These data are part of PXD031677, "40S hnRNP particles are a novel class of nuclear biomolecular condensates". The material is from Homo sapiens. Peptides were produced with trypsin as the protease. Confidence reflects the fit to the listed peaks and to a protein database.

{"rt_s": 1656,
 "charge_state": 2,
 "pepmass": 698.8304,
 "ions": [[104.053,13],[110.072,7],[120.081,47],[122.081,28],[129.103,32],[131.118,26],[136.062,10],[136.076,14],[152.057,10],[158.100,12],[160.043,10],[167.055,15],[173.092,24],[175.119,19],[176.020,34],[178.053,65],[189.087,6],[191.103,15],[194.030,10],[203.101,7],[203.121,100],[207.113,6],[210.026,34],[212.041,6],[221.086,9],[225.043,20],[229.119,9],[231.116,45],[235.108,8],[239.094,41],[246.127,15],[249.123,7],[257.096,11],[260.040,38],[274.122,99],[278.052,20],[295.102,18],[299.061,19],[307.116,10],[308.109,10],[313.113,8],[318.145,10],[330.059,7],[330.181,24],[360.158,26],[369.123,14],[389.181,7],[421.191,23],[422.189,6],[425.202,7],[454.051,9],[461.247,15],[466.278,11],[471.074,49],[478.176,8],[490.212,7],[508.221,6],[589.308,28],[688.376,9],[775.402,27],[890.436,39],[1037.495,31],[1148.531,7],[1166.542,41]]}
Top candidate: MVEFDSVQSAQR
Assignment confidence: 0.99
Other possibilities: none close
Mods: none
Monoisotopic mass: 1395.6453 Da
Precursor error: +0.7 ppm
Share of listed intensity explained: 33%
Backbone bonds with an ion: 8 of 11
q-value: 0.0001
Protein: Heterogeneous nuclear ribonucleoprotein L (HNRNPL, P14866)
Location: 235-246
Precursor neutral mass: 1395.646 Da
Residues whose order the peaks leave open: M1-V2, S9-Q11
Fragment ions: [(175.119, "y1"), (461.247, "y4"), (589.308, "y5"), (688.376, "y6"), (775.402, "y7"), (890.436, "y8"), (1037.495, "y9"), (1166.542, "y10"), (231.116, "b2"), (360.158, "b3"), (1148.531, "y10-H2O"), (203.121, "a2"), (104.053, "immonium M"), (120.081, "immonium F")]